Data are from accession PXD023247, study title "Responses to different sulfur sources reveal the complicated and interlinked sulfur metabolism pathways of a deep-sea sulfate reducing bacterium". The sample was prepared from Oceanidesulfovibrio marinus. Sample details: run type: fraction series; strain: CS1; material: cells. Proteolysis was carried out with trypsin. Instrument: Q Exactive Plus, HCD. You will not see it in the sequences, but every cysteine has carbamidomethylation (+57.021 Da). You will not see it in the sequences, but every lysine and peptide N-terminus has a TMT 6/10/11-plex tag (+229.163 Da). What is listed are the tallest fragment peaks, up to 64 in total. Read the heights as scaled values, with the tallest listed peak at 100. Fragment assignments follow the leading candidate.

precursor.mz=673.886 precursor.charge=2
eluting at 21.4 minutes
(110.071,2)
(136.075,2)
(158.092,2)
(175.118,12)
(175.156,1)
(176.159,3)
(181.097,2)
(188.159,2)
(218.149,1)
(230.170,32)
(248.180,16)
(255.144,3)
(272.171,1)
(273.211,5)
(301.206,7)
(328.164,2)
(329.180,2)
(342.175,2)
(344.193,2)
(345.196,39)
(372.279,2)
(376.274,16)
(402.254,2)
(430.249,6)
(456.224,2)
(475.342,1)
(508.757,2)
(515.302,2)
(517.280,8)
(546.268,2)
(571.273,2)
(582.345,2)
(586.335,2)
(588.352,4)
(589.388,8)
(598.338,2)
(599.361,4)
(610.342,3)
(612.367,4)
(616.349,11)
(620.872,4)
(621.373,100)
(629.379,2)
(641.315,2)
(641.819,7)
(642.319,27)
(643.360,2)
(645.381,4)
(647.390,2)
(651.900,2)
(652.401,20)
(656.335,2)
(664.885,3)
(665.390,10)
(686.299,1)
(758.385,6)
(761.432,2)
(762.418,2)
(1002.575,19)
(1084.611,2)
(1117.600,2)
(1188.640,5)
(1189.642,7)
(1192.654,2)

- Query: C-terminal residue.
  K = lysine.

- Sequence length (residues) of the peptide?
  The peptide has 9 residues.

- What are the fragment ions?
  376.274 = y1; 475.342 = y2; 589.388 = y3; 761.432 = y5; 1002.575 = y8; 345.196 = b1; 515.302 = b3; 586.335 = b4; 643.360 = b5; 758.385 = b6; 344.193 = y4-NH3²⁺; 664.885 = prec-H2O²⁺; 230.170 = whole tag

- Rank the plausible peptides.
  N[+0.9840]GLAGDNVK
Probability: 99%

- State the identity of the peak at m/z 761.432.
  For m/z 761.432, the assignment is y5: the last 5 residues (GDNVK), charge 1+.

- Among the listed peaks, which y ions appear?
  y1, y2, y3, y5 and y8.

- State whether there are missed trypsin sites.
  Count: 0.

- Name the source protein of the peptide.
  histidine kinase (E8L03_19595, A0ABX6NK05), residues 871 to 879 (other genes whose proteins hold it: 1).